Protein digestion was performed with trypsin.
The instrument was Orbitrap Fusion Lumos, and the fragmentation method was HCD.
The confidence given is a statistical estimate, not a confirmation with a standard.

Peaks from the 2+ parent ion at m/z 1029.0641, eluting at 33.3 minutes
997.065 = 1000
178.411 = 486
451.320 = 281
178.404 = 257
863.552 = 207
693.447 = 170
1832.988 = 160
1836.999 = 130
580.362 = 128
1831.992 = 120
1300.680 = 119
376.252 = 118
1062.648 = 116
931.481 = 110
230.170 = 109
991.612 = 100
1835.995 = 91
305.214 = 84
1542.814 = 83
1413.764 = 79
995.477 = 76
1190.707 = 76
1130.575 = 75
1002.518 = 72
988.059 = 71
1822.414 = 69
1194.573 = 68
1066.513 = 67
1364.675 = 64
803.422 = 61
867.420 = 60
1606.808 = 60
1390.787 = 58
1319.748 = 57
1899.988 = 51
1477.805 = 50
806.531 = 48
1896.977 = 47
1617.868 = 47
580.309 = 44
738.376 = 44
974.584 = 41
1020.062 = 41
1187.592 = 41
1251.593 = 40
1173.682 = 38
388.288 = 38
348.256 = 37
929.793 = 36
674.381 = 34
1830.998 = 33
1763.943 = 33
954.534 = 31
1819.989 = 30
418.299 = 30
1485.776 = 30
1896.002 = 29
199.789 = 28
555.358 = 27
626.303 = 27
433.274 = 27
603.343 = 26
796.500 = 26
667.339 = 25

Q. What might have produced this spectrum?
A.
* (tmtpro)-AGM(ox)SAEQAQGLLEK(tmtpro), confident

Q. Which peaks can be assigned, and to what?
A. cleaved tag = 305.214, a(1)+ = 348.256, b(1)+ = 376.252, b(2)+ = 433.274, y(1)+ = 451.320, b(3)+ = 580.309, y(2)+ = 580.362, b(4)-CH4SO+ = 603.343, b(4)+ = 667.339, b(5)-CH4SO+ = 674.381, y(3)+ = 693.447, b(5)+ = 738.376, b(6)-CH4SO+ = 803.422, y(4)+ = 806.531, y(5)+ = 863.552, b(6)+ = 867.420, b(7)-CH4SO+ = 931.481, y(6)-NH3+ = 974.584, y(6)+ = 991.612, b(7)+ = 995.477, prec-CH4SO++ = 997.065, b(8)-CH4SO+ = 1002.518, prec-H2O++ = 1020.062, y(7)+ = 1062.648, b(8)+ = 1066.513, b(9)-CH4SO+ = 1130.575, y(8)-NH3+ = 1173.682, b(10)-CH4SO+ = 1187.592, y(8)+ = 1190.707, b(9)+ = 1194.573, b(10)+ = 1251.593, b(11)-CH4SO+ = 1300.680, y(9)+ = 1319.748, b(11)+ = 1364.675, y(10)+ = 1390.787, b(12)-CH4SO+ = 1413.764, y(11)+ = 1477.805, b(13)-CH4SO+ = 1542.814, b(13)+ = 1606.808, y(13)-CH4SO+ = 1617.868

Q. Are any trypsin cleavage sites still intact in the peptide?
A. There are none.